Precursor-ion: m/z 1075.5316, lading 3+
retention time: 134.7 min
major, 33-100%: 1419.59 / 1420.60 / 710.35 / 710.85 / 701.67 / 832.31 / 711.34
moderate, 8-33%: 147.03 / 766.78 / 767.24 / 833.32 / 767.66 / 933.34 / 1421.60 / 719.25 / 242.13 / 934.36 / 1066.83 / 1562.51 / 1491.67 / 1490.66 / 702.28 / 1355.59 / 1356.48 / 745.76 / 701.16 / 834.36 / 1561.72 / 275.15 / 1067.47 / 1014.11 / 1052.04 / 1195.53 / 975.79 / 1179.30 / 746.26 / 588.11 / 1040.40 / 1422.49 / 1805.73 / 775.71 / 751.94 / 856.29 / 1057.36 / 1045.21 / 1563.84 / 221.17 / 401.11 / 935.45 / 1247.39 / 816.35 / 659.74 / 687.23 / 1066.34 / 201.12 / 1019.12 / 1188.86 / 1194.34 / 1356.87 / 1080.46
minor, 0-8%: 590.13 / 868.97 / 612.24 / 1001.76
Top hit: EQGTLTGM[Oxidation]NETSATLIAAPQNFTPSM[Oxidation]ILQK (90%)
Chemical formula: C137H226N36O49S2
Theoretical neutral mass: 3223.5741 Da
Precursor error: -0.3 ppm
Bond coverage: 12 of 29
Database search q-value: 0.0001
Protein: AP-3 complex subunit beta-1 (Ap3b1, Q9Z1T1)
Protein positions: 1007-1036
Taxon: Mus musculus
Precursor neutral mass: 3223.573 Da
Marked peaks:
y1: 147.03
y2: 275.15
y7: 832.31
y8: 933.34
y9: 1080.46
y12: 1419.59
y12²⁺: 710.35
y13: 1490.66
y13²⁺: 745.76
y14: 1561.72
b7: 687.23
b11²⁺: 590.13
b14²⁺: 719.25
b15²⁺: 775.71
b18: 1805.73
b6-H2O: 612.24
b12-H2O: 1247.39
b15-H2O²⁺: 766.78
y7 M+1: 833.32
y12 M+1: 1420.60
y13 M+1: 1491.67

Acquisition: The sample derives from Mus musculus. Protease for the digest: trypsin. Peptides were fragmented with HCD and the spectra were recorded on Orbitrap Fusion Lumos. Fragments were measured at unit resolution, so match them within 0.5 m/z.